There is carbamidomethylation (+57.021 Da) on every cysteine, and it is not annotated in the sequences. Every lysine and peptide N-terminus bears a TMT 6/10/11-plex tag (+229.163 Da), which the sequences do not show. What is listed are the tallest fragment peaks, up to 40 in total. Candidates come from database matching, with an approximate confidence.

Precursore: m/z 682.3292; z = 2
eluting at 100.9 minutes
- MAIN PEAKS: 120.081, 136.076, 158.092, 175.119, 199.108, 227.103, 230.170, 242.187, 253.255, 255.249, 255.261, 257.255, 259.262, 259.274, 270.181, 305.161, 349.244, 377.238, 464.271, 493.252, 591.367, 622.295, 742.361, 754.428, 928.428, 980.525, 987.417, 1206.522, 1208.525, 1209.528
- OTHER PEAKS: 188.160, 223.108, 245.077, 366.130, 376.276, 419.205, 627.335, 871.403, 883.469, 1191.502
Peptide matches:
* FSYDEGNFR [0.99]
Elemental formula: C59[13C]4H87N14[15N]O19 | Matched intensity: 38% | Backbone bonds with an ion: 7 of 8 | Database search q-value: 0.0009 | Taxon: Mytilus galloprovincialis
Peaks accounted for:
| m/z | ion |
|---|---|
| 120.081 | F immonium |
| 136.076 | Y immonium |
| 158.092 | y1-NH3 |
| 175.119 | y1 |
| 230.170 | whole tag |
| 305.161 | y2-NH3 |
| 349.244 | a1 |
| 366.130 | internal SYD |
| 377.238 | b1 |
| 419.205 | y3-NH3 |
| 464.271 | b2 |
| 493.252 | y4 |
| 622.295 | y5 |
| 627.335 | b3 |
| 742.361 | b4 |
| 871.403 | b5 |
| 928.428 | b6 |
| 987.417 | y8 |

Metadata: The material is from Mytilus galloprovincialis. Sample conditions: run type: fraction series; material: hemocytes; tmt mix: 5 control and 5 Vibrio splendidus infected pools; fraction: high pH fraction 4. The protease here was trypsin. Recorded on LTQ Orbitrap Elite.